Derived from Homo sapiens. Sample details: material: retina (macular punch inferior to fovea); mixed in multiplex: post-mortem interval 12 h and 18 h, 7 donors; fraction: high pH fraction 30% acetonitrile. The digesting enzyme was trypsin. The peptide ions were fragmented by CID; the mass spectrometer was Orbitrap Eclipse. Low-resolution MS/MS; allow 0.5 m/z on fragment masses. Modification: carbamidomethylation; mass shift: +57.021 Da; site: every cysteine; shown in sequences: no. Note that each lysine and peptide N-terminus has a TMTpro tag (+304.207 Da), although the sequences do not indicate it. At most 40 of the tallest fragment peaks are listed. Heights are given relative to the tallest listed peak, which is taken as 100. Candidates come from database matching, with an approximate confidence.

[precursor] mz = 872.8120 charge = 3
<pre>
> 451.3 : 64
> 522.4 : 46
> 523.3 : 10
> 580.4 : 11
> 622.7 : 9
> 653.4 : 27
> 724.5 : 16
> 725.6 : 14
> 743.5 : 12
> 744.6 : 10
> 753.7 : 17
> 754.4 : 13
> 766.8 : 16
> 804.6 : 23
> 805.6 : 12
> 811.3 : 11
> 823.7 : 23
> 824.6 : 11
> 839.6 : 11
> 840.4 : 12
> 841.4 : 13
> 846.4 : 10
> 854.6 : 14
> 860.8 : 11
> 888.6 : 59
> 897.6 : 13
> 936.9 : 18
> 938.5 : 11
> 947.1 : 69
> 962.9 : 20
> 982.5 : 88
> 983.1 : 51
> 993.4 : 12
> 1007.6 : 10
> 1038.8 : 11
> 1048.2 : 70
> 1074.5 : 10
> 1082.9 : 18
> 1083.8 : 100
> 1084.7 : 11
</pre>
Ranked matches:
1) VENQLDFQDITSVVAMAK 0.90
Calculated monoisotopic mass: 2615.4126 Da | Bonds covered: 7 of 17 | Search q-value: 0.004 | Source protein: Synapsin-3 (SYN3, O14994) | Location: 261-278 | Organism: Homo sapiens | Precursor neutral mass: 2615.414 Da
Marked peaks: 451.3 (y(1)), 522.4 (y(2)), 653.4 (y(3)), 724.5 (y(4)), 888.6 (b(5)), 804.6 (b(11)++), 897.6 (b(13)++), 947.1 (b(14)++), 982.5 (b(15)++), 1048.2 (b(16)++), 1083.8 (b(17)++), 1074.5 (b(17)-H2O++), 523.3 (y(2) isotope)